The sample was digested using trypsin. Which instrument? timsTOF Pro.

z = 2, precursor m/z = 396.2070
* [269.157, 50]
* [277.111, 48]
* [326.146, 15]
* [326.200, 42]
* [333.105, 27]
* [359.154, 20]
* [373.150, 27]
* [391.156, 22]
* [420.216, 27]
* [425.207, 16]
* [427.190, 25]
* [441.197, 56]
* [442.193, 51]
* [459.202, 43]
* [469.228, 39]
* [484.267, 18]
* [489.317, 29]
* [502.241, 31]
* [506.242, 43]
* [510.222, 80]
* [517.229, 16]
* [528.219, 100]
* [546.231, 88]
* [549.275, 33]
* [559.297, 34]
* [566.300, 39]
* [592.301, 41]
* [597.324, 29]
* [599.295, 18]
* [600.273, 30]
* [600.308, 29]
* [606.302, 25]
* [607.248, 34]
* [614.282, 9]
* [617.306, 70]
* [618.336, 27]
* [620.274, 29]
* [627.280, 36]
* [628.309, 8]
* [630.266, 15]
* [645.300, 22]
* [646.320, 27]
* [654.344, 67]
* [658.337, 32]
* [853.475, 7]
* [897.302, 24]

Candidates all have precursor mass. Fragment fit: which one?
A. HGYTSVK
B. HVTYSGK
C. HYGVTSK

A - HGYTSVK.

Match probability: 98%
Explained peaks:
- y5, 597.324
- y6, 654.344
- b4, 459.202
- b5, 546.231
- b6, 645.300
- b5-H2O, 528.219
- a6, 617.306